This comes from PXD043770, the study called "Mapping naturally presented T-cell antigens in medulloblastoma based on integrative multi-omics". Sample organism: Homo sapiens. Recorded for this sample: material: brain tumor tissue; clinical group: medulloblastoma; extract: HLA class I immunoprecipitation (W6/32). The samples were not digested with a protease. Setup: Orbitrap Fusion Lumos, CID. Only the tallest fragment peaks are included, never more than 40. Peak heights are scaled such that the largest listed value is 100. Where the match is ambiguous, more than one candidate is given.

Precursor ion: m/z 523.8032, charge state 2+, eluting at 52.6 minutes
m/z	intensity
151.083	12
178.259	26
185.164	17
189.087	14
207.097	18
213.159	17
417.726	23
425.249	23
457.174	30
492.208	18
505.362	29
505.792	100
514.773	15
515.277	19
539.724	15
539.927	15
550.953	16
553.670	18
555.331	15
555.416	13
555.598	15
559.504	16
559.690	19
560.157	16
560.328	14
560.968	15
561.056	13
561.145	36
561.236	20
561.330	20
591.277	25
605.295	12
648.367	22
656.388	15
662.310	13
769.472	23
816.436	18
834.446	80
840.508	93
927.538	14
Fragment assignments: a2 185.164, y2-H2O 189.087, y2 207.097, b2 213.159, y7^2+ 417.726, y6 648.367, b5 656.388, b6 769.472, y7-H2O 816.436, y7 834.446, b7 840.508, b8 927.538
Peptide call: VLWTRIAST (confidence 99%)
PTMs: none | Elemental formula: C48H79N13O13 | Monoisotopic mass: 1045.5920 Da | Intensity explained: 37% | Bonds covered: 6 of 8 | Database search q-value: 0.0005 | Protein's organism: Homo sapiens | Measured neutral mass: 1045.592 Da